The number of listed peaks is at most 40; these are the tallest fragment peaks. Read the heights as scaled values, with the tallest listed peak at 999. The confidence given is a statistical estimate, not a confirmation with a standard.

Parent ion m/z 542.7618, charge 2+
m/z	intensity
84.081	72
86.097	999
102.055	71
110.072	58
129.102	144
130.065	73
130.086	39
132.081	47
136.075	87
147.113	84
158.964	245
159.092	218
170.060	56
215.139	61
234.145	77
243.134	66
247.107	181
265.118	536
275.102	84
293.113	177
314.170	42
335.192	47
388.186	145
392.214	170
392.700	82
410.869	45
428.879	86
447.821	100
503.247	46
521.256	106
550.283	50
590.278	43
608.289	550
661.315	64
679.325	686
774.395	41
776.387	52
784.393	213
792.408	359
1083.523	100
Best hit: EYLASEGTSK, firm
Mods: none
Matched intensity: 72%
Bond coverage: 8 of 9
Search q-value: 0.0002
Source protein: Uncharacterized protein (NVIE_006430, A0A060HNT0)
Location: 149-158
Precursor neutral mass: 1083.509 Da
Residues whose order the peaks leave open: E1-Y2
Ions assigned: K-NH3 immonium at 84.08; L/I immonium at 86.10; a(1) at 102.06; y(1)-H2O at 129.10; y(1)-NH3 at 130.09; Y immonium at 136.08; y(1) at 147.11; y(2) at 234.15; a(2) at 265.12; b(2)-H2O at 275.10; b(2) at 293.11; y(3) at 335.19; b(3)-H2O at 388.19; y(4) at 392.21; y(5)-H2O at 503.25; y(5) at 521.26; y(6)-H2O at 590.28; y(6) at 608.29; y(7)-H2O at 661.32; y(7) at 679.33; y(8)-H2O at 774.40; y(8) at 792.41

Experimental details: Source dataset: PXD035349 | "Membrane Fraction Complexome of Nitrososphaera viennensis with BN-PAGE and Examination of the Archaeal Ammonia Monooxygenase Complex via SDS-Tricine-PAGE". This one is from Nitrososphaera viennensis EN76. The study characterises the membrane protein complexes of the ammonia-oxidizing archaeon Nitrososphaera viennensis to determine the subunit composition of the ammonia monooxygenase (AMO) complex. Membrane proteins from bioreactor-grown cells were separated by blue native PAGE, and gel bands were analysed by proteomics. The main AMO band was further resolved by SDS-Tricine-PAGE, and an AmoC band was digested with trypsin, chymotrypsin or GluC to distinguish AmoC homologs. Conditions of this sample: strain: EN76; material: membrane fraction; medium: freshwater medium with ammonium chloride and pyruvate; setting: continuous bioreactor culture; extract: n-dodecyl-beta-D-maltoside solubilised membrane proteins, gel bands. Cleaved with trypsin. Instrument: Q Exactive HF. Processing: isotope clusters collapsed and converted to charge 1; other peaks left as measured.